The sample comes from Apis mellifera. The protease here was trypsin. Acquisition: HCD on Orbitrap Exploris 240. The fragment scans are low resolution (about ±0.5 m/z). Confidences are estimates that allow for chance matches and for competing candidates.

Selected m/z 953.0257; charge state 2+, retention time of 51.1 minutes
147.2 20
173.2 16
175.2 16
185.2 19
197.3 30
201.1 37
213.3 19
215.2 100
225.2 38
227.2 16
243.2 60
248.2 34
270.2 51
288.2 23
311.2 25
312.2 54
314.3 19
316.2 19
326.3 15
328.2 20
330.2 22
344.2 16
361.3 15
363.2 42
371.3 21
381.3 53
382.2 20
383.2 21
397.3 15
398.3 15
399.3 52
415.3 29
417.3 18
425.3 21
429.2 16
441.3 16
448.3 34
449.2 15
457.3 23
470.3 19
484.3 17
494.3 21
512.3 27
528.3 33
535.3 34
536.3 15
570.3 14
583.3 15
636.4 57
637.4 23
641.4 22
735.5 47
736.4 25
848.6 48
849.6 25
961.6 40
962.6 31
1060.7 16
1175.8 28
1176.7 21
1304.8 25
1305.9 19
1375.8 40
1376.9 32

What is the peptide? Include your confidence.
ELSSLAEDVIIVTSSLTK
Reliability: 0.99
Not ruled out: nothing close

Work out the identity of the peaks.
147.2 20 y1+
173.2 16 n/a
175.2 16 n/a
185.2 19 n/a
197.3 30 n/a
201.1 37 n/a
213.3 19 n/a
215.2 100 a2+
225.2 38 b2-H2O+
227.2 16 n/a
243.2 60 b2+
248.2 34 y2+
270.2 51 n/a
288.2 23 n/a
311.2 25 n/a
312.2 54 b3-H2O+
314.3 19 n/a
316.2 19 n/a
326.3 15 n/a
328.2 20 n/a
330.2 22 b3+
344.2 16 y3-NH3+
361.3 15 y3+
363.2 42 n/a
371.3 21 n/a
381.3 53 n/a
382.2 20 n/a
383.2 21 n/a
397.3 15 n/a
398.3 15 n/a
399.3 52 b4-H2O+
415.3 29 n/a
417.3 18 b4+
425.3 21 n/a
429.2 16 n/a
441.3 16 n/a
448.3 34 y4+
449.2 15 n/a
457.3 23 n/a
470.3 19 n/a
484.3 17 n/a
494.3 21 n/a
512.3 27 b5-H2O+
528.3 33 n/a
535.3 34 y5+
536.3 15 y5+ iso1
570.3 14 n/a
583.3 15 b6-H2O+
636.4 57 y6+
637.4 23 y6+ iso1
641.4 22 n/a
735.5 47 y7+
736.4 25 y7+ iso1
848.6 48 y8+
849.6 25 y8+ iso1
961.6 40 y9+
962.6 31 y9+ iso1
1060.7 16 y10+
1175.8 28 y11+
1176.7 21 y11+ iso1
1304.8 25 y12+
1305.9 19 y12+ iso1
1375.8 40 y13+
1376.9 32 y13+ iso1

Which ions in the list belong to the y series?
y1, y2, y3, y4, y5, y6, y7, y8, y9, y10, y11, y12 and y13.

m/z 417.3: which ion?
It is b4+ at m/z 417.3: the first 4 residues (ELSS), charge 1+.

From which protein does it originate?
Coatomer subunit gamma (412083, A0A7M7GMC3), residues 117 to 134.

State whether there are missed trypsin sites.
There are none.